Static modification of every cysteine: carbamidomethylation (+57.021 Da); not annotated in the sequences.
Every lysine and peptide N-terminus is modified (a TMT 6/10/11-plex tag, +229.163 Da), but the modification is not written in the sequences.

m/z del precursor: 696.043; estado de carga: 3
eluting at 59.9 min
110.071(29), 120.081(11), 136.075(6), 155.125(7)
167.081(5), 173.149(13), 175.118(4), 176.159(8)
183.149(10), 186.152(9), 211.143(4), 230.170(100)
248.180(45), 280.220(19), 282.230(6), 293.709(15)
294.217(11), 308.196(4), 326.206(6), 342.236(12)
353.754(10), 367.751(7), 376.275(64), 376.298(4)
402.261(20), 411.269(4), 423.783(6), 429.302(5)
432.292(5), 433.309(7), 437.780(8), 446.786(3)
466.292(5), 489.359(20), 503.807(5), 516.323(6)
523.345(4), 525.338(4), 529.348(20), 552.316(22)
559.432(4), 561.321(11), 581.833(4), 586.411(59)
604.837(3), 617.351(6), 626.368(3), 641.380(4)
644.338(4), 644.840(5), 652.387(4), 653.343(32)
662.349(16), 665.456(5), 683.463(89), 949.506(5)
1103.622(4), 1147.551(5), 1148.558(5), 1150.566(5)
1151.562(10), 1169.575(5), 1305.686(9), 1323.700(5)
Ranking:
* KFS(+79.97)AGGDSDPPLK	0.90
* KFSAGGDS(+79.97)DPPLK	0.05
The peaks do not settle the modification site.
Modified residues: phosphorylation on S3 | Formula: C82[13C]12H152N18[15N]3O29P | Calculated mass: 2085.1116 Da | Protein's organism: Homo sapiens | Measured neutral mass: 2085.107 Da | Order not shown by the fragments: S3-D9
Interpreted peaks, taking the likeliest candidate:
120.081 → imm F
183.149 → internal-PL-CO
211.143 → internal-PL
230.170 → intact tag
293.709 → y_3²⁺
294.217 → b_1²⁺
308.196 → internal-PPL
342.236 → y_4²⁺
367.751 → b_2²⁺
376.275 → y_1
402.261 → b_3-H3PO4²⁺
437.780 → b_4-H3PO4²⁺
466.292 → b_5-H3PO4²⁺
489.359 → y_2
552.316 → b_7-H3PO4²⁺
559.432 → a_1
586.411 → y_3
653.343 → b_9-H3PO4²⁺
665.456 → y_4-H2O
683.463 → y_4
1103.622 → b_7-H3PO4
1305.686 → b_9-H3PO4

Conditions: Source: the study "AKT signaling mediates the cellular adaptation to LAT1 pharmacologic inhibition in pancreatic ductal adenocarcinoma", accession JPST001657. Species sampled: Homo sapiens. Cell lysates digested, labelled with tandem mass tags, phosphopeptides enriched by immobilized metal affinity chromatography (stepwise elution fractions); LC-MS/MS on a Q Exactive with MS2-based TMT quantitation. Digested with trypsin. The experiment used Q Exactive as its mass spectrometer.